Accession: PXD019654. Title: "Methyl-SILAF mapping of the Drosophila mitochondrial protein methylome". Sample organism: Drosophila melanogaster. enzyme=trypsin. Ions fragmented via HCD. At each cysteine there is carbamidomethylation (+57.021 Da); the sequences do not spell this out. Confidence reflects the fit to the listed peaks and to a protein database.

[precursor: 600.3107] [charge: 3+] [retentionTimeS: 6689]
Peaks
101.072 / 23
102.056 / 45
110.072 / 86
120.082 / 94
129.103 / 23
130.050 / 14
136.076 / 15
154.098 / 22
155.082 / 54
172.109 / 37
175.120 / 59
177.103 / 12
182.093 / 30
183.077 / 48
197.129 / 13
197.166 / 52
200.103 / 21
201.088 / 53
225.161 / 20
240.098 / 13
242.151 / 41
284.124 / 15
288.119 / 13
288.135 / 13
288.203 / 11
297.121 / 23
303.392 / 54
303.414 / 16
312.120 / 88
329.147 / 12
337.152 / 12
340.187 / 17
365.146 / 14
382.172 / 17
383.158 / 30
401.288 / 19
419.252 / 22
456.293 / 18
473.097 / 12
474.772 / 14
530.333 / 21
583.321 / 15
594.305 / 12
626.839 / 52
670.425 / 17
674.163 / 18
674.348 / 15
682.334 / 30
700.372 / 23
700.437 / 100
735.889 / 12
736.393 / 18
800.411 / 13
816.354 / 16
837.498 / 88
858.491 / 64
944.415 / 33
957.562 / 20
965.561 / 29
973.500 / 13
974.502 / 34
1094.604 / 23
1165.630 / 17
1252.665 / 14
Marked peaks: a1 at 101.072 | E immonium at 102.056 | H immonium at 110.072 | F immonium at 120.082 | a2 at 172.109 | y1 at 175.120 | b2-18 at 182.093 | b2-17 at 183.077 | b2 at 200.103 | internal AE at 201.088 | internal SAE at 288.119 | y2 at 288.203 | b3-17 at 312.120 | b3 at 329.147 | b4-18 at 382.172 | b4-17 at 383.158 | y3 at 401.288 | y7^2+ at 419.252 | y8-17^2+ at 474.772 | y4 at 530.333 | y10^2+ at 583.321 | parent-18^3+ at 594.305 | y11^2+ at 626.839 | y12^2+ at 700.372 | y6 at 700.437 | y13^2+ at 735.889 | y13^2+ iso1 at 736.393 | y14^2+ at 800.411 | b8-18 at 816.354 | y7 at 837.498 | b9-18 at 944.415 | y8 at 965.561 | y9 at 1094.604 | y10 at 1165.630 | y11 at 1252.665
Suggested sequence: QAEAFSAEQHVAEILR
Estimated probability: 99%
Modifications: none
Chemical formula: C78H123N23O26
Calculated mass: 1797.9010 Da
Error: +5.2 ppm
Backbone bonds with an ion: 13 of 15
Species: Drosophila melanogaster
Precursor neutral mass: 1797.910 Da